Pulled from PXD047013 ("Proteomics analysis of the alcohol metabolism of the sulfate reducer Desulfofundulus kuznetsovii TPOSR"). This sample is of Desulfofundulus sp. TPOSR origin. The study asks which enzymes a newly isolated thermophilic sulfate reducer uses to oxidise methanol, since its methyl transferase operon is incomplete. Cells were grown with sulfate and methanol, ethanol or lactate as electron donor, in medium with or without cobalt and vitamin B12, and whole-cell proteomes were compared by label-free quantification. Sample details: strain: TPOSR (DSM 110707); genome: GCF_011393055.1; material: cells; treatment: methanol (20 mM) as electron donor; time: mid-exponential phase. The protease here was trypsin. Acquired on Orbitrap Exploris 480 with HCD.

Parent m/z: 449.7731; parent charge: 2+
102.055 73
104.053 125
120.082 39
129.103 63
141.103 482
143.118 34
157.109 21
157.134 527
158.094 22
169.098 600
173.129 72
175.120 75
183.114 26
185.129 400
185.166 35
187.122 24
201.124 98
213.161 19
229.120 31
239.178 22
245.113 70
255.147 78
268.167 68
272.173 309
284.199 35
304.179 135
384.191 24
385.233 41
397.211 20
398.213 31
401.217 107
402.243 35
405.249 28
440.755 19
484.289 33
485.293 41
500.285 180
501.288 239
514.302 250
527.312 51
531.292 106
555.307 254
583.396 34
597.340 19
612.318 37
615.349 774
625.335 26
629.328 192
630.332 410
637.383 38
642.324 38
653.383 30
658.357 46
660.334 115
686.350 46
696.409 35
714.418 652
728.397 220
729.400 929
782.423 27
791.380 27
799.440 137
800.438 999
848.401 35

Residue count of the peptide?
It contains 8 residues.

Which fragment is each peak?
175.120 is y1, 272.173 is y2, 401.217 is y3, 514.302 is y4, 615.349 is y5, 714.418 is y6, 185.129 is b2, 284.199 is b3, 157.109 is y1-18, 158.094 is y1-17, 255.147 is y2-17, 384.191 is y3-17, 597.340 is y5-18, 696.409 is y6-18, 405.249 is y7-18(2+), 157.134 is a2, 102.055 is E immonium

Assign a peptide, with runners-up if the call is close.
ALVTLEPR
Probability correct: 99%
Runners-up: -
Likely interfering peptide: RFPPGMEEQVR/3 at m/z 449.23, with 304.179 is b2, 531.292 is y4, 555.307 is b5, 660.334 is y5, 686.350 is b6, 791.380 is y6, 848.401 is y7